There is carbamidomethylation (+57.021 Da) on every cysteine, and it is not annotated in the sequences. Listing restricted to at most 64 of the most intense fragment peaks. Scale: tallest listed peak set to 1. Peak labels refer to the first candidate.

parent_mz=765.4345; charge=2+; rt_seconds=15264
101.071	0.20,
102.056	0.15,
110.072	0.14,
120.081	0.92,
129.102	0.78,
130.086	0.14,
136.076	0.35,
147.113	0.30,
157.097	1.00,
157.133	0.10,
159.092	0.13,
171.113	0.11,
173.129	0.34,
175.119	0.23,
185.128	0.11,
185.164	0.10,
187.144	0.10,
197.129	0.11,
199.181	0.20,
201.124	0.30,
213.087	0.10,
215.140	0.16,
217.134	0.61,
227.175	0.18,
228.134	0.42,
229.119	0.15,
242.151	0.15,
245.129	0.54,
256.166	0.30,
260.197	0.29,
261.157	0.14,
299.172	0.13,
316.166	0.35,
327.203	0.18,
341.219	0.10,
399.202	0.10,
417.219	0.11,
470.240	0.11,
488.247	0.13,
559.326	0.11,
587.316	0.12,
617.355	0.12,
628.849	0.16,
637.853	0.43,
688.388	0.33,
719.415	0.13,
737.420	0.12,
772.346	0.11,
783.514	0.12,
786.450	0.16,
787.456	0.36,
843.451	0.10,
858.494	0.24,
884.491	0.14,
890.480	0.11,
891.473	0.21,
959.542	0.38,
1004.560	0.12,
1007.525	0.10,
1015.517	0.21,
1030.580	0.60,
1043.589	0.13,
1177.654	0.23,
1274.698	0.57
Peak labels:
147.113	y1 +K
260.197	y2 +L
617.355	y5 +ELD
688.388	y6 +A
787.456	y7 +V
858.494	y8 +A
959.542	y9 +T
1030.580	y10 +A
1177.654	y11 +F
1274.698	y12 +P
637.853	y12 2+
157.097	b1 +[Carbamyl]-L
256.166	b2 +V
130.086	y1-NH3
628.849	y12-H2O 2+
129.102	a1
171.113	internal-AV
197.129	internal-VP
201.124	internal-LD-CO
217.134	internal-PF-CO
229.119	internal-LD
242.151	internal-AVA
245.129	internal-PF
316.166	internal-PFA
488.247	internal-PFATA
587.316	internal-PFATAV
102.056	imm(E)
120.081	imm(F)
Peptide call: [Carbamyl]-LVPFATAVAELDLK
Confidence in the match: 99%
Chemical formula: C71H116N16O21 | Error: +2.8 ppm | Bonds covered: 11 of 13 | From protein: Ras GTPase-activating protein 2 (RASA2, Q15283) | Position in protein: 374-387 | Order taken from the database: E10-D12

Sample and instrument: The sample under study is from Homo sapiens. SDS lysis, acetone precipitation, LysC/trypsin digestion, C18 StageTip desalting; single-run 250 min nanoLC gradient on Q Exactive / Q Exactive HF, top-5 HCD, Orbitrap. Conditions of this sample: material: cell line; strain: KURAMOCHI. Proteolytic enzyme: trypsin. Ion dissociation was performed by HCD.